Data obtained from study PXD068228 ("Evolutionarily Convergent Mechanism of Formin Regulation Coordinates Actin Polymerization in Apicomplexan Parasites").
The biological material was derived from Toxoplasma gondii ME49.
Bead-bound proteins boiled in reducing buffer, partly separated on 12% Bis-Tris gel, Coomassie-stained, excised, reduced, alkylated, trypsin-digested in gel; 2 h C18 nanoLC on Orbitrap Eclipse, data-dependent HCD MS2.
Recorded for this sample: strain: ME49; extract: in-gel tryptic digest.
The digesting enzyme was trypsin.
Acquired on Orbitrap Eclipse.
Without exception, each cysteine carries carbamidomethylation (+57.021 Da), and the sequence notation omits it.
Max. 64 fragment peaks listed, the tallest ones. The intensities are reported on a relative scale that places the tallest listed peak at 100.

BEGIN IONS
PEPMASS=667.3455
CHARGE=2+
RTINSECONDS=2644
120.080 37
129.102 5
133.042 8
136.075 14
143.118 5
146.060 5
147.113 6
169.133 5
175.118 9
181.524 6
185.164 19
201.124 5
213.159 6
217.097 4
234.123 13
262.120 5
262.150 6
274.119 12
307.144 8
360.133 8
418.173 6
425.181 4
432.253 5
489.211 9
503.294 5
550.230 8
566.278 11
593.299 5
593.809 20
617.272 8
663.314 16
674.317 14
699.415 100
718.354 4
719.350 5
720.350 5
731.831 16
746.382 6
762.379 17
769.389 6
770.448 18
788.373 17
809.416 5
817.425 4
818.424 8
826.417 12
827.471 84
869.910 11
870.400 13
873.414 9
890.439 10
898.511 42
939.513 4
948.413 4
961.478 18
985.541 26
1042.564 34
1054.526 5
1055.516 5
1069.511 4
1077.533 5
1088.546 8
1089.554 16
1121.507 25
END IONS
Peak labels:
- y1, 175.118
- y2, 262.150
- y4, 432.253
- y5, 503.294
- y7, 699.415
- y8, 770.448
- y9, 827.471
- y10, 898.511
- y11, 985.541
- y12, 1042.564
- b3-H2O, 274.119
- b5-H2O, 418.173
- b6-H2O, 489.211
- b8-H2O, 617.272
- b13-H2O, 1054.526
- F immonium, 120.080
Candidate: GSFGSAGAPVAAVSR [99%]
Calculated mass: 1332.6786 Da
Mass error: -1.6 ppm
Explained intensity: 48%
Bond coverage: 10 of 14
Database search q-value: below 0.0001
Probable second peptide in the scan: VLCAQVLNECK (2+), giving y1 147.113, b2 213.159, y2 307.144, y4 550.230, y5 663.314, y6 762.379, y7 890.439, y8 961.478, y9 1121.507